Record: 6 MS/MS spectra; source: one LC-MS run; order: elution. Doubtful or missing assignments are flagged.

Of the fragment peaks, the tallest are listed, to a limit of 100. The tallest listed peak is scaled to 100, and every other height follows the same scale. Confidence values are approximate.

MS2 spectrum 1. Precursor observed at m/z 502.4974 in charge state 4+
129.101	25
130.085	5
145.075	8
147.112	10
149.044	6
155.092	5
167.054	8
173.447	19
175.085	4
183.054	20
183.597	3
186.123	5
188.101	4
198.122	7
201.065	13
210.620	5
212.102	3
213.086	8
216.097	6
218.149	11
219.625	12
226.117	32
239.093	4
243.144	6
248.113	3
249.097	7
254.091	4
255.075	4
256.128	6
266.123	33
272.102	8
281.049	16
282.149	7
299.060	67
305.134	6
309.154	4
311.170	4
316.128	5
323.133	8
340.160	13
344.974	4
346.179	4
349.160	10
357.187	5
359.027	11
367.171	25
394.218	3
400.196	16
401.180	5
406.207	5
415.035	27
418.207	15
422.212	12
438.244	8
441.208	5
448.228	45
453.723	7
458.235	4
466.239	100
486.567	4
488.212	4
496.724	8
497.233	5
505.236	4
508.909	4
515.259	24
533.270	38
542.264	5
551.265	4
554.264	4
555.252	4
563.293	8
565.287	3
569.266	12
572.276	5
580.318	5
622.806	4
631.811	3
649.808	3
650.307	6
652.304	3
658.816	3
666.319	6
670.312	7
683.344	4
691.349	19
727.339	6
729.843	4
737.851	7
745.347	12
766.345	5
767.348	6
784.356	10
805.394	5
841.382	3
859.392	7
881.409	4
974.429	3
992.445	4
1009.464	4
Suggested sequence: HQTVPQNTGGKNPDPW[+31.9898]AK
Certainty: 0.90
Modified residues: dioxidation on W16; Precursor error: -0.1 ppm; Stretches of unproven order: H1-Q2, G9-K11, P13-D14, P15-W16
Fragment matches:
| m/z | ion |
|---|---|
| 129.101 | y1-H2O |
| 130.085 | y1-NH3 |
| 147.112 | y1 |
| 175.085 | b3-H2O++ |
| 216.097 | int. TGG |
| 218.149 | y2 |
| 243.144 | int. GGK |
| 248.113 | b2-H2O |
| 249.097 | b2-NH3 |
| 266.123 | b2 |
| 282.149 | b5++ |
| 340.160 | int. PQN |
| 346.179 | b6++ |
| 349.160 | b3-H2O |
| 357.187 | int. GGKN |
| 367.171 | b3 |
| 401.180 | int. QNTG |
| 418.207 | y3-H2O |
| 438.244 | a4 |
| 441.208 | int. PQNT |
| 448.228 | b4-H2O |
| 453.723 | b8++ |
| 466.239 | b4 |
| 515.259 | y4-H2O |
| 533.270 | y4 |
| 542.264 | y10-H2O++ |
| 551.265 | y10++ |
| 555.252 | int. PQNTGG |
| 563.293 | b5 |
| 622.806 | b12-H2O++ |
| 631.811 | b12++ |
| 649.808 | y12-H2O++ |
| 658.816 | y12++ |
| 691.349 | b6 |
| 727.339 | y6-H2O |
| 737.851 | b14++ |
| 745.347 | y6 |
| 805.394 | b7 |
| 841.382 | y7-H2O |
| 859.392 | y7 |

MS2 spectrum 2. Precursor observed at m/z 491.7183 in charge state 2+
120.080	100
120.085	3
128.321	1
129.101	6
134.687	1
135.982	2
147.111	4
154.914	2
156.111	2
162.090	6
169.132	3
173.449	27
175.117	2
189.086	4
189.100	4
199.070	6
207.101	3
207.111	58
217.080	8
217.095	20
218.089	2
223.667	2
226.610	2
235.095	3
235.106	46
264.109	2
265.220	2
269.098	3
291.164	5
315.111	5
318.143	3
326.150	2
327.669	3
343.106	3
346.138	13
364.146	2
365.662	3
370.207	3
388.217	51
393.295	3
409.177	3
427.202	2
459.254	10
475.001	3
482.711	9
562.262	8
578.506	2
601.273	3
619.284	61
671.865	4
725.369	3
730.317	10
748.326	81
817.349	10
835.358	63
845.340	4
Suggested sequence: FSEGCAPGSK
Certainty: 0.99
Modified residues: none; Precursor error: -0.5 ppm; Stretches of unproven order: G8-S9
Fragment matches:
| m/z | ion |
|---|---|
| 120.080 | imm(F) |
| 129.101 | y1-H2O |
| 147.111 | y1 |
| 189.086 | int. SE-CO |
| 199.070 | int. SE-H2O |
| 207.111 | a2 |
| 217.080 | int. SE |
| 217.095 | b2-H2O |
| 235.106 | b2 |
| 291.164 | y3 |
| 346.138 | b3-H2O |
| 364.146 | b3 |
| 365.662 | y8-H2O++ |
| 370.207 | y4-H2O |
| 388.217 | y4 |
| 409.177 | y9-H2O++ |
| 459.254 | y5 |
| 482.711 | parent-H2O++ |
| 562.262 | y6 |
| 601.273 | y7-H2O |
| 619.284 | y7 |
| 730.317 | y8-H2O |
| 748.326 | y8 |
| 817.349 | y9-H2O |
| 835.358 | y9 |

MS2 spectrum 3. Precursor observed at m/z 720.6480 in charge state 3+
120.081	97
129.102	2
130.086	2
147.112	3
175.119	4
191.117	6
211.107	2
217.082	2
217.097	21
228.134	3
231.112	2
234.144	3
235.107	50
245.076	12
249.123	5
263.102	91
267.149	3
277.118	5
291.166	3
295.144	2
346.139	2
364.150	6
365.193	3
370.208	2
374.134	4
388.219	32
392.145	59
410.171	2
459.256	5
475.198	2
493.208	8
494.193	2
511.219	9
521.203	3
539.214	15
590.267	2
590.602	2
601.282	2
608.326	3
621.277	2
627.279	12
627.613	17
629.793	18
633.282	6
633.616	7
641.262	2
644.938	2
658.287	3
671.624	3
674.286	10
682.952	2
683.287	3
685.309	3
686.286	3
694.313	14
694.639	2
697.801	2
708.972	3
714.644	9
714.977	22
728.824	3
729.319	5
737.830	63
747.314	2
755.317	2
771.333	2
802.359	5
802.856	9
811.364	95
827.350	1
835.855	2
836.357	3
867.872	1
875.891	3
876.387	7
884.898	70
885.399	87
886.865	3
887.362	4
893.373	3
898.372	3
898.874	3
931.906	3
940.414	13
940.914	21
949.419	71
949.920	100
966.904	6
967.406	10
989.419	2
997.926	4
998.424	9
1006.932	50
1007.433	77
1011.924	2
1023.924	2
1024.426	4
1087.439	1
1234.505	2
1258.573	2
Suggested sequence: no reliable match

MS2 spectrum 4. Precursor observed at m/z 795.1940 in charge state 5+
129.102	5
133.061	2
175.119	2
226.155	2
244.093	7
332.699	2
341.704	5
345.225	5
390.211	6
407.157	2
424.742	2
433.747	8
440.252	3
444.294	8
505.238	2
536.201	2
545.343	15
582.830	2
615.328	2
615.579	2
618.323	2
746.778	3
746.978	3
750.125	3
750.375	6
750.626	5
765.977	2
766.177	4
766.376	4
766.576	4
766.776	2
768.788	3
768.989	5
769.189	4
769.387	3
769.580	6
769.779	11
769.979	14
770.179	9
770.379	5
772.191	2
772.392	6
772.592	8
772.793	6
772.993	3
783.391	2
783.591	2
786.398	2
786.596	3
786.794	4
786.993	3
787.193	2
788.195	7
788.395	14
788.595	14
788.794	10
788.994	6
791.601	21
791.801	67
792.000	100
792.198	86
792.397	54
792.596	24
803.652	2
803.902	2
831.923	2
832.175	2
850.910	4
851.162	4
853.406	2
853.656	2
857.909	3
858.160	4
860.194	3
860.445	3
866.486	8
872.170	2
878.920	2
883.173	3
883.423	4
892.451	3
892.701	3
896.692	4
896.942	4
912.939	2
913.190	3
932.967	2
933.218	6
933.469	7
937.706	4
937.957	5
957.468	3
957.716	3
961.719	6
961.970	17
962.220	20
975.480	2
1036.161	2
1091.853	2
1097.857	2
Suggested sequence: DQYELLCLDNTRKP[+15.9949]VDEYKDCHLAQVPSHTVVAR
Certainty: 0.20
Lower-ranked matches: DQYELLCLDNTRKPVDEYKDCH[+15.9949]LAQVPSHTVVAR (prob. 0.10)
Fragment matches, assuming the first:
| m/z | ion |
|---|---|
| 175.119 | y1 |
| 244.093 | b2 |
| 332.699 | y6-H2O++ |
| 341.704 | y6++ |
| 345.225 | y3 |
| 407.157 | b3 |
| 424.742 | y8-H2O++ |
| 433.747 | y8++ |
| 444.294 | y4 |
| 536.201 | b4 |
| 545.343 | y5 |
| 582.830 | y11++ |
| 772.191 | y33^5 |
| 772.392 | y33^5 iso1 |
| 772.592 | y33^5 iso2 |
| 772.793 | y33^5 iso3 |
| 791.601 | parent-H2O^5 |
| 791.801 | parent-H2O^5 iso1 |
| 792.000 | parent-H2O^5 iso2 |
| 792.198 | parent-H2O^5 iso3 |
| 866.486 | y8 |
| 1036.161 | b26+++ |

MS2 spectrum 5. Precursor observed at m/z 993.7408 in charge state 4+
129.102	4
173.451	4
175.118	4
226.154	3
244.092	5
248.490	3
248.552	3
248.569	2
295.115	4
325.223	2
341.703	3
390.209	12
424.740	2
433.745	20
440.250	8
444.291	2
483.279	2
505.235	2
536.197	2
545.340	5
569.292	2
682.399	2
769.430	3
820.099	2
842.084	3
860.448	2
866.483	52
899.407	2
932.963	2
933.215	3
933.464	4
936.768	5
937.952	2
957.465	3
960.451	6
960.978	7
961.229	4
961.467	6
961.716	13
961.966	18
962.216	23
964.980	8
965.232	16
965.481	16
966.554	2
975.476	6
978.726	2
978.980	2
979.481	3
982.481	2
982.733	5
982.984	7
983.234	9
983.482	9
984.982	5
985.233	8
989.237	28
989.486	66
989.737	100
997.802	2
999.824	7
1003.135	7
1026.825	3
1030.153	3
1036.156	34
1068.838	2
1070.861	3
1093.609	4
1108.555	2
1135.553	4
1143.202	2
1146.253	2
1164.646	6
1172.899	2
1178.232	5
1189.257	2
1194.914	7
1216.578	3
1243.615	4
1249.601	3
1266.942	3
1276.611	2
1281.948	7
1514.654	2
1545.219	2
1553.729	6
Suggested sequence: DQYELLCLDNTRKP[+15.9949]VDEYKDCHLAQVPSHTVVAR
Certainty: 0.25
Lower-ranked matches: DQYELLCLDNTRKPVDEYKDCH[+15.9949]LAQVPSHTVVAR (prob. 0.05)
Fragment matches, assuming the first:
| m/z | ion |
|---|---|
| 175.118 | y1 |
| 244.092 | b2 |
| 341.703 | y6++ |
| 424.740 | y8-H2O++ |
| 433.745 | y8++ |
| 444.291 | y4 |
| 483.279 | y9++ |
| 536.197 | b4 |
| 545.340 | y5 |
| 682.399 | y6 |
| 769.430 | y7 |
| 866.483 | y8 |
| 932.963 | y32++++ |
| 933.215 | y32++++ iso1 |
| 933.464 | y32++++ iso2 |
| 936.768 | b23+++ |
| 960.451 | b16++ |
| 964.980 | y33++++ |
| 965.232 | y33++++ iso1 |
| 965.481 | y33++++ iso2 |
| 989.237 | parent-H2O++++ |
| 989.486 | parent-NH3++++ |
| 989.737 | parent-NH3++++ iso1 |
| 1003.135 | b25+++ |
| 1036.156 | b26+++ |
| 1070.861 | y28+++ |
| 1093.609 | y10 |
| 1108.555 | y29+++ |
| 1143.202 | b29+++ |
| 1146.253 | y30+++ |
| 1164.646 | y11 |
| 1189.257 | y31+++ |
| 1243.615 | y32+++ |
| 1545.219 | b26-NH3++ |
| 1553.729 | b26++ |

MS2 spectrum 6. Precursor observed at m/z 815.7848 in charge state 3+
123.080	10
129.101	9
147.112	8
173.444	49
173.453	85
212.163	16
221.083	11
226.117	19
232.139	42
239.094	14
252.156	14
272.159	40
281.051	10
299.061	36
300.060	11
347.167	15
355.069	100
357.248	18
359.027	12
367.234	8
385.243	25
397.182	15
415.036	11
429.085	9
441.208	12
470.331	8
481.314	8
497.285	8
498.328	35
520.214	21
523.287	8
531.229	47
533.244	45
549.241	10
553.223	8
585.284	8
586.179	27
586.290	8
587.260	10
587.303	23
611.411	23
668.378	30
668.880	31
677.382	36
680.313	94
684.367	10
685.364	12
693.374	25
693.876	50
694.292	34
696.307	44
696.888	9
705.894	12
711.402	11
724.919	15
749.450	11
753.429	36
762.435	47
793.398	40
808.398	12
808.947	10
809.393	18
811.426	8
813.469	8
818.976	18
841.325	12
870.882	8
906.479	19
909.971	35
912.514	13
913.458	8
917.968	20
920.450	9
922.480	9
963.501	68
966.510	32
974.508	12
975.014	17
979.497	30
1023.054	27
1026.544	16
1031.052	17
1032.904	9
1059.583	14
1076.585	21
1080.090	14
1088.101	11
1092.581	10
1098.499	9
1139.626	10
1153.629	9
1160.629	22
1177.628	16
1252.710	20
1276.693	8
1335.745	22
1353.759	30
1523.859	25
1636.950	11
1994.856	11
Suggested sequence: TGLLLLSDPDKVTIGLLFW[+15.9949]DGR
Certainty: 0.60
Fragment matches:
| m/z | ion |
|---|---|
| 232.139 | y2 |
| 272.159 | b3 |
| 347.167 | y3 |
| 357.248 | a4 |
| 367.234 | b4-H2O |
| 385.243 | b4 |
| 470.331 | a5 |
| 498.328 | b5 |
| 531.229 | y4-H2O |
| 549.241 | y4 |
| 611.411 | b6 |
| 668.378 | b13-H2O++ |
| 668.880 | b13-H2O++ iso1 |
| 677.382 | b13++ |
| 696.307 | y5 |
| 724.919 | b14-H2O++ |
| 753.429 | b15-H2O++ |
| 762.435 | b15++ |
| 809.393 | y6 |
| 813.469 | b8 |
| 818.976 | b16++ |
| 917.968 | y16++ |
| 922.480 | y7 |
| 974.508 | y17++ |
| 975.014 | y17++ iso1 |
| 979.497 | y8 |
| 1031.052 | y18++ |
| 1092.581 | y9 |
| 1252.710 | b12 |
| 1335.745 | b13-H2O |
| 1353.759 | b13 |
| 1523.859 | b15 |
| 1636.950 | b16 |

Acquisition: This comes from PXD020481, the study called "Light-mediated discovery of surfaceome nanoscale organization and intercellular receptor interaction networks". Conditions of this sample: organism: Homo sapiens; material: purified holo-transferrin coupled to thiorhodamine singlet oxygen generator; biocytin-hydrazide: none; method: nanoLC reversed phase C18, Orbitrap Fusion Lumos, data-dependent acquisition. The enzyme used for digestion was trypsin. Ions fragmented via HCD.